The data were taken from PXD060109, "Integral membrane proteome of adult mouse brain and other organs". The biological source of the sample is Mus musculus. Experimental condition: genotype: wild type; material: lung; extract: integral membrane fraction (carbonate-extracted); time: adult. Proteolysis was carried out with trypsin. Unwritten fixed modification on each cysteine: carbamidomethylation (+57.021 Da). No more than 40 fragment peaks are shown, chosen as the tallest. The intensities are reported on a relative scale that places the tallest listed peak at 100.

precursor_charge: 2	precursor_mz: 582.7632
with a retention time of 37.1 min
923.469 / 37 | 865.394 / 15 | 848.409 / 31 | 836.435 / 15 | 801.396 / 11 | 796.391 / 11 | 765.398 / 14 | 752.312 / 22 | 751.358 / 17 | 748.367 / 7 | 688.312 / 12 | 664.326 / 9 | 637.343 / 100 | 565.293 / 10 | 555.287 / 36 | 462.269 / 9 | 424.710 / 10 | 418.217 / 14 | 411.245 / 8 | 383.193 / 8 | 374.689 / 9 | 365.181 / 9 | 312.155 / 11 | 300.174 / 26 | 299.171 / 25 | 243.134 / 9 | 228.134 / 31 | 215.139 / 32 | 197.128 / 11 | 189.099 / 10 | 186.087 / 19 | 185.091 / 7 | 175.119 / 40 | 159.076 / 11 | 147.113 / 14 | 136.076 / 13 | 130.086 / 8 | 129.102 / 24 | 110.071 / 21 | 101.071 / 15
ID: GGGQLDEDM(ox)VK
Match probability: 90%
Could also be: none in contention
Calculated mass: 1163.5129 Da; Mass error: -0.9 ppm; Share of listed intensity explained: 16%; Bond coverage: 3 of 10; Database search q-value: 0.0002; From protein: Mesothelin (Msln, Q61468); Position in protein: 423-433; Protein's organism: Mus musculus; Order not shown by the fragments: G1-Q4, D6-V10
Peak annotations: Imm-Q 101.07, y1-H2O 129.10, y1-NH3 130.09, y1 147.11, y6-CH4SO 688.31, y6 752.31, y7-CH4SO 801.40, y7 865.39